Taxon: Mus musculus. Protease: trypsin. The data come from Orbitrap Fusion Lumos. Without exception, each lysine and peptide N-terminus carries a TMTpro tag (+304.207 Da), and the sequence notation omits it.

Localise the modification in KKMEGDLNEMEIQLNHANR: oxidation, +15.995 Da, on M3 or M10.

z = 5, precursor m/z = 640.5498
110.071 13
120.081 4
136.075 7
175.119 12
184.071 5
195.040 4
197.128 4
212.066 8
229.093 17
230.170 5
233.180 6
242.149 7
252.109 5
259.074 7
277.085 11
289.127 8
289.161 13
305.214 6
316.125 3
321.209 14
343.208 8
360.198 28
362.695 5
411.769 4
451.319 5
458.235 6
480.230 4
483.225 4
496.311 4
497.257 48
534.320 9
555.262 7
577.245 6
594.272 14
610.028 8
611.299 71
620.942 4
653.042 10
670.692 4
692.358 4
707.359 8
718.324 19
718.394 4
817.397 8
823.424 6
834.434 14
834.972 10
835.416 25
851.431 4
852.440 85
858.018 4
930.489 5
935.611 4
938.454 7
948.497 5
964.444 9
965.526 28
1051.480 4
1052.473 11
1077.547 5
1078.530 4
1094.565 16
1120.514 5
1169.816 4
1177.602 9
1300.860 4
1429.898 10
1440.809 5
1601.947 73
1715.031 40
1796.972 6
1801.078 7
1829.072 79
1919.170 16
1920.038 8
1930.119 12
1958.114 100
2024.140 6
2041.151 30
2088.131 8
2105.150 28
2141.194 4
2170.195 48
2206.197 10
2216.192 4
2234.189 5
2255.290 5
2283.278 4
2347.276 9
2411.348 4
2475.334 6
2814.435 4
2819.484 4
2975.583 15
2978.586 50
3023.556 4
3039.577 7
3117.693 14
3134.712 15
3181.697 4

b6 at 1601.947, b8 at 1829.072 and b9 at 1958.114 can be explained by M10 but not by M3. KKMEGDLNEM[Oxidation]EIQLNHANR, modified at M10.

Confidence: 0.99
Ions assigned:
H immonium 110.07
y1 175.12
internal IQ 242.15
internal NH 252.11
internal EM[Oxidation]-H2O 259.07
internal EM[Oxidation] 277.09
y2 289.16
whole tag 305.21
y3 360.20
y6^2+ 362.70
y4-NH3 480.23
b5^3+ 496.31
y4 497.26
y5-NH3 594.27
y5 611.30
y6-NH3 707.36
y7-NH3 835.42
y7 852.44
b7^2+ 858.02
y8-NH3 948.50
y8 965.53
y9-NH3 1077.55
y9 1094.57
b2 1169.82
y10-CH4SO 1177.60
b3 1300.86
b4 1429.90
b6 1601.95
b7 1715.03
a8 1801.08
b8 1829.07
a9 1930.12
b9 1958.11
b10-CH4SO 2041.15
b10-NH3 2088.13
b10 2105.15
b11-CH4SO 2170.20
a11 2206.20
b11-H2O 2216.19
b11 2234.19
b12-CH4SO 2283.28
b12 2347.28
b13-CH4SO 2411.35
b13 2475.33